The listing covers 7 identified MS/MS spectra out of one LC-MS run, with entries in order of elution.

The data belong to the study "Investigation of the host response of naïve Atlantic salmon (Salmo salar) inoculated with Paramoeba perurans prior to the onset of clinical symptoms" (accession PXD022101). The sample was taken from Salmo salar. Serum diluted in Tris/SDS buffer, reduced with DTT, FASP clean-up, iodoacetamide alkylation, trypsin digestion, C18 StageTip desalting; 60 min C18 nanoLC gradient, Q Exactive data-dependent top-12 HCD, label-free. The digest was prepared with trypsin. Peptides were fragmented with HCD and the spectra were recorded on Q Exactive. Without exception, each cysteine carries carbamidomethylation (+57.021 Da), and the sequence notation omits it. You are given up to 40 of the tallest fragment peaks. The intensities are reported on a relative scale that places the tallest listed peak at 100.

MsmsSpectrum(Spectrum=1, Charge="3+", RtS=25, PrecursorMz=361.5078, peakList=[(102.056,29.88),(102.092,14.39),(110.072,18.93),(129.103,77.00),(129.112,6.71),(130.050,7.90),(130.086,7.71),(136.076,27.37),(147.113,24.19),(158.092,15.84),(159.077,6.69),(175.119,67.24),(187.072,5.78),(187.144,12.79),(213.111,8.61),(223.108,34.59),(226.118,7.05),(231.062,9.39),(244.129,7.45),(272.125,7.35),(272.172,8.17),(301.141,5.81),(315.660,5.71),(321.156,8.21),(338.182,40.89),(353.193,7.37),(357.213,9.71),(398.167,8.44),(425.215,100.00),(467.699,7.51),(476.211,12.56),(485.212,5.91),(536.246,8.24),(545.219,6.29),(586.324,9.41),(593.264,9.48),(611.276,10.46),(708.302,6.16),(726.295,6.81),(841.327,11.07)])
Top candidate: LKDDGESYR (confidence 99%)
Assigned peaks:
102.056	E immonium
129.112	R immonium
136.076	Y immonium
158.092	y1-NH3
159.077	GE-CO internal
175.119	y1
187.072	GE internal
213.111	y3(2+)
231.062	DD internal
244.129	KD internal
321.156	y2-NH3
338.182	y2
357.213	b3
425.215	y3
476.211	y8-H2O(2+)
485.212	y8(2+)
536.246	y4-H2O
593.264	y5-H2O
611.276	y5
708.302	y6-H2O
726.295	y6
841.327	y7

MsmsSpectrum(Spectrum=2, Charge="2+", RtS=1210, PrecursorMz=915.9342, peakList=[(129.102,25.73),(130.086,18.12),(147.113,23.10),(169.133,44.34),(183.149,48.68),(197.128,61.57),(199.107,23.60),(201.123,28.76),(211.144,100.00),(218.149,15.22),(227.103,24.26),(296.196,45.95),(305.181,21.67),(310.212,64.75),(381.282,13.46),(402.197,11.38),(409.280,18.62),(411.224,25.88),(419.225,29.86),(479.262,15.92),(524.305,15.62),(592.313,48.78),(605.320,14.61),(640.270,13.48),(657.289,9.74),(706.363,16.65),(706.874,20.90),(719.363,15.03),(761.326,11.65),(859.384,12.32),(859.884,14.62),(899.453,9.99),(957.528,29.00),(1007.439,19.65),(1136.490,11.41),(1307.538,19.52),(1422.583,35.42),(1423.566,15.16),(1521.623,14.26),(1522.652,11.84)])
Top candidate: LPVVDGNECQNSVNSAK (confidence 99%)
Assigned peaks:
129.102	y1-H2O
130.086	y1-NH3
147.113	y1
169.133	PV-CO internal
183.149	a2
197.128	PV internal
201.123	y2-NH3
211.144	b2
218.149	y2
296.196	PVV internal
305.181	y3
310.212	b3
381.282	a4
402.197	y4-NH3
409.280	b4
411.224	PVVD internal
419.225	y4
524.305	b5
605.320	y6
719.363	y7
761.326	y14(2+)
859.384	y16(2+)
859.884	y16(2+) isotope
1007.439	y9
1136.490	y10
1307.538	y12
1422.583	y13
1521.623	y14

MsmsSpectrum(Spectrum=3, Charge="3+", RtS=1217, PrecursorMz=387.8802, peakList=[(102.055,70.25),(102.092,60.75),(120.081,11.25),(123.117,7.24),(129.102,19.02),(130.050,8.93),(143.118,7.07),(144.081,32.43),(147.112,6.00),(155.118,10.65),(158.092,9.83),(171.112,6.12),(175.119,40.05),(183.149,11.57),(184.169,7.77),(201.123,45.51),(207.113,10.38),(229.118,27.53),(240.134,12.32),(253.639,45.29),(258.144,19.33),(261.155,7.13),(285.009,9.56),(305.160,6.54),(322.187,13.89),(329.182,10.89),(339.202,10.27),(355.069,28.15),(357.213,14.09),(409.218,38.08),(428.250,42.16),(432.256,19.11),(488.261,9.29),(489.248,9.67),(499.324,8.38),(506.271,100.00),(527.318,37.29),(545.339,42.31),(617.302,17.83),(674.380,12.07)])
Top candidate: KEVAVEPSFR (confidence 99%)
Assigned peaks:
102.055	E immonium
120.081	F immonium
143.118	VA-CO internal
158.092	y1-NH3
171.112	VA internal
175.119	y1
201.123	EV-CO internal
229.118	EV internal
240.134	b2-H2O
253.639	y4(2+)
258.144	b2
305.160	y2-NH3
322.187	y2
339.202	b3-H2O
357.213	b3
409.218	y3
428.250	b4
488.261	y4-H2O
489.248	y4-NH3
499.324	a5
506.271	y4
527.318	b5
617.302	y5-H2O

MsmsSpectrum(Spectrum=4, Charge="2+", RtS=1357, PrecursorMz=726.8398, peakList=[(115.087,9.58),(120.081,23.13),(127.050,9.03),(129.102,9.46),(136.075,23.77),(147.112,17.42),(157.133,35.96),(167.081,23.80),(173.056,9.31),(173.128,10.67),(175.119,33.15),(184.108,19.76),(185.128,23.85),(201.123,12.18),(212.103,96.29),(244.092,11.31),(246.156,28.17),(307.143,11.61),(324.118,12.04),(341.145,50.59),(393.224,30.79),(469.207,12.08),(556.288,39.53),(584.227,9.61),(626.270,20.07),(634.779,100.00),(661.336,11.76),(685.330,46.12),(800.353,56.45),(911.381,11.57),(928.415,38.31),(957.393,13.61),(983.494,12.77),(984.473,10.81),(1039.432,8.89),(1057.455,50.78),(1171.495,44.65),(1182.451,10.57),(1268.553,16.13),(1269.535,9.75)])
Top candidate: IAPNEQDEYFAR (confidence 99%)
Assigned peaks:
120.081	F immonium
136.075	Y immonium
157.133	a2
175.119	y1
184.108	PN-CO internal
185.128	b2
212.103	PN internal
244.092	NE internal
246.156	y2
341.145	PNE internal
393.224	y3
469.207	PNEQ internal
556.288	y4
584.227	PNEQD internal
626.270	y10-NH3(2+)
634.779	y10(2+)
685.330	y5
800.353	y6
911.381	y7-NH3
928.415	y7
1057.455	y8
1171.495	y9
1268.553	y10

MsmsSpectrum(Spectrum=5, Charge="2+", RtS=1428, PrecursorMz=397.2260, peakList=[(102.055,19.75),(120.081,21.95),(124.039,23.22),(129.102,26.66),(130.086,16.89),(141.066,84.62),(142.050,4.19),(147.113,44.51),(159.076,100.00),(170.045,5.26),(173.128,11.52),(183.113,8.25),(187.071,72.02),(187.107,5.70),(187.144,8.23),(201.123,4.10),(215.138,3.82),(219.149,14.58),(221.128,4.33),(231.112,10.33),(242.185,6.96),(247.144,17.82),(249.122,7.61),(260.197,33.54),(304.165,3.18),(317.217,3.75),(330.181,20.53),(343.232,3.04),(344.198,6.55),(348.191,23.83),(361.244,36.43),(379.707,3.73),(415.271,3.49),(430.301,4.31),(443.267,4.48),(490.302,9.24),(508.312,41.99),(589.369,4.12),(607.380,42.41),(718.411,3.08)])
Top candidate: GEVFTLK (confidence 99%)
Assigned peaks:
102.055	E immonium
120.081	F immonium
129.102	y1-H2O
130.086	y1-NH3
147.113	y1
159.076	a2
187.071	b2
187.144	TL-CO internal
215.138	TL internal
219.149	VF-CO internal
221.128	FT-CO internal
231.112	FT-H2O internal
242.185	y2-H2O
247.144	VF internal
249.122	FT internal
260.197	y2
330.181	VFT-H2O internal
343.232	y3-H2O
348.191	VFT internal
361.244	y3
490.302	y4-H2O
508.312	y4
589.369	y5-H2O
607.380	y5
718.411	y6-H2O

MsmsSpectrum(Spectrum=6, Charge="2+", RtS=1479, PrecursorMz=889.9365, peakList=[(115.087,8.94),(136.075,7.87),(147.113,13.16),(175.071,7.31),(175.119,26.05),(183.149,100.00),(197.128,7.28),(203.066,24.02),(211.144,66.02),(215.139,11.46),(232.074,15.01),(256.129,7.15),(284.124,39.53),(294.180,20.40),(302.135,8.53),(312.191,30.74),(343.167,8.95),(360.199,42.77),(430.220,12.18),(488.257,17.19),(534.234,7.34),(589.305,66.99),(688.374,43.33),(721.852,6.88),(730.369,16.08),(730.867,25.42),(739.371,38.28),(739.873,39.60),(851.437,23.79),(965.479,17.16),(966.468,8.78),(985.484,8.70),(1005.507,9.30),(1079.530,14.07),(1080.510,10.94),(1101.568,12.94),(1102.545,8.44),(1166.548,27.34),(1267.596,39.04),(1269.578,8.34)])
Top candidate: DSVPLTSNNYVTQGQR (confidence 99%)
Assigned peaks:
136.075	Y immonium
175.071	a2
175.119	y1
183.149	PL-CO internal
197.128	VP internal
203.066	b2
211.144	PL internal
215.139	LT internal
284.124	b3-H2O
294.180	PLT-H2O internal
302.135	b3
312.191	PLT internal
360.199	y3
488.257	y4
589.305	y5
688.374	y6
730.369	y13-H2O(2+)
730.867	y13-H2O(2+) isotope
739.371	y13(2+)
739.873	y13(2+) isotope
851.437	y7
965.479	y8
1079.530	y9
1166.548	y10
1267.596	y11

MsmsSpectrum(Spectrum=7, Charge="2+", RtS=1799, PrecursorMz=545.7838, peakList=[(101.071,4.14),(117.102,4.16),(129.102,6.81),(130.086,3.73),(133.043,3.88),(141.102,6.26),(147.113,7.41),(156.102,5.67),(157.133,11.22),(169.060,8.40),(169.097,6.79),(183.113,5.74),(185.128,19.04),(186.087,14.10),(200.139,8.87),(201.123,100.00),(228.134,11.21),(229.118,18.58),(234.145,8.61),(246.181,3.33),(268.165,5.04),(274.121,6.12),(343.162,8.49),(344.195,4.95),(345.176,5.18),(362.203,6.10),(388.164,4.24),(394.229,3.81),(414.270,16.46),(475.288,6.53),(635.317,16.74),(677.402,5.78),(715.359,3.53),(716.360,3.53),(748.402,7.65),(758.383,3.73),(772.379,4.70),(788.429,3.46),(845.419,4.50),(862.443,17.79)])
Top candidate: DINLCLQSK (confidence 99%)
Assigned peaks:
101.071	Q immonium
129.102	y1-H2O
130.086	y1-NH3
133.043	C(cam) immonium
147.113	y1
200.139	IN-CO internal
201.123	a2
228.134	IN internal
229.118	b2
234.145	y2
274.121	LC internal
343.162	b3
344.195	y3-H2O
345.176	y3-NH3
362.203	y3
388.164	NLC internal
475.288	y4
635.317	y5
748.402	y6
845.419	y7-NH3
862.443	y7